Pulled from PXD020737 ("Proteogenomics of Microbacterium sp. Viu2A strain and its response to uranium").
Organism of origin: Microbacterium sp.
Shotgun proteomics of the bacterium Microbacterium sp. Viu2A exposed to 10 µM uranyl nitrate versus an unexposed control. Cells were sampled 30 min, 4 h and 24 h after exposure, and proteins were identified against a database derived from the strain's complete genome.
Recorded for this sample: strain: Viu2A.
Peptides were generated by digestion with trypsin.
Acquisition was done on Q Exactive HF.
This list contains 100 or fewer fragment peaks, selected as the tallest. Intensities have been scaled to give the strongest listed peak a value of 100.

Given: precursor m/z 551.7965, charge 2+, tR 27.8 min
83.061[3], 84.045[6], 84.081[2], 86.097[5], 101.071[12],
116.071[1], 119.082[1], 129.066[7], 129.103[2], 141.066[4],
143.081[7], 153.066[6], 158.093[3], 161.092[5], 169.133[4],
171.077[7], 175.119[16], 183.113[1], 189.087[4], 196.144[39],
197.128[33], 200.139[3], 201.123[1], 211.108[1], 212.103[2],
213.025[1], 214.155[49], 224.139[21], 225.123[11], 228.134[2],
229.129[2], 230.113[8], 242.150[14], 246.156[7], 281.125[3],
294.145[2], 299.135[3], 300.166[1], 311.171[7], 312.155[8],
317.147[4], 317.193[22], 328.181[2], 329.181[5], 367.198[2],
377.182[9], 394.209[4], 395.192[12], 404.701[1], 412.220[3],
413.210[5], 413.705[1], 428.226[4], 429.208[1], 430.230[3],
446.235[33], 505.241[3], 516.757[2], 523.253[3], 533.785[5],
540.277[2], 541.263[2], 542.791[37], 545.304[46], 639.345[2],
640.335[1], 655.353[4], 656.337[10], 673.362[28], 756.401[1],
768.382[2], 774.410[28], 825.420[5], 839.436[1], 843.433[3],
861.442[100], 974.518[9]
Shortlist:
1) QLSTQVEAAR [0.99]
PTMs: none
Molecular formula: C45H79N15O17
Explained intensity: 77%
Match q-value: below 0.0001
Residues whose order the peaks leave open: none
Explained peaks:
175.119,y1
246.156,y2
317.193,y3
446.235,y4
545.304,y5
673.362,y6
774.410,y7
861.442,y8
974.518,y9
242.150,b2
329.181,b3
430.230,b4
158.093,y1-NH3
229.129,y2-NH3
300.166,y3-NH3
428.226,y4-H2O
429.208,y4-NH3
655.353,y6-H2O
656.337,y6-NH3
328.181,y6-H2O^2+
756.401,y7-H2O
843.433,y8-H2O
224.139,b2-H2O
225.123,b2-NH3
311.171,b3-H2O
312.155,b3-NH3
412.220,b4-H2O
540.277,b5-H2O
541.263,b5-NH3
639.345,b6-H2O
640.335,b6-NH3
768.382,b7-H2O
101.071,a1
214.155,a2
542.791,parent-H2O^2+
143.081,AA internal
161.092,ST-CO internal
171.077,ST-H2O internal
183.113,LS-H2O internal
189.087,ST internal
200.139,QV-CO internal
201.123,LS internal
212.103,TQ-H2O internal
228.134,QV internal
230.113,TQ internal
299.135,STQ-H2O internal
317.147,STQ internal
84.045,Imm-E-H2O
86.097,Imm-L/I